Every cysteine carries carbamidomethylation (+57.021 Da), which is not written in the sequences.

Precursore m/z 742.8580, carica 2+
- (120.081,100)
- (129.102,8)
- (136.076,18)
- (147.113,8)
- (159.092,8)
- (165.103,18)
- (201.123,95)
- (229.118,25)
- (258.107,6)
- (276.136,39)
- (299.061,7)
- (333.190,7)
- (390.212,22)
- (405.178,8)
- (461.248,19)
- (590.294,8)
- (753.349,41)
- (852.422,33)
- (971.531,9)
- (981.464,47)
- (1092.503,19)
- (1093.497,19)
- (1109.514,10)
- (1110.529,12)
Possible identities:
1) DIFQEVYEAGWK (firm)
Formula: C70H97N15O21
Calculated monoisotopic mass: 1483.6983 Da
Precursor error: +2.1 ppm
Matched intensity: 86%
Bond coverage: 10 of 11
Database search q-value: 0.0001
Observed mass: 1483.701 Da
Peak identities: 147.113 y1, 333.190 y2, 390.212 y3, 461.248 y4, 590.294 y5, 753.349 y6, 852.422 y7, 981.464 y8, 1109.514 y9, 229.118 b2, 129.102 y1-H2O, 1092.503 y9-NH3, 201.123 a2, 258.107 int QE, 405.178 int FQE, 120.081 Imm-F, 136.076 Imm-Y, 159.092 Imm-W, 1093.497 y9-NH3 isotope

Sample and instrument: The proteins underwent trypsin digestion. Data acquired on Q Exactive.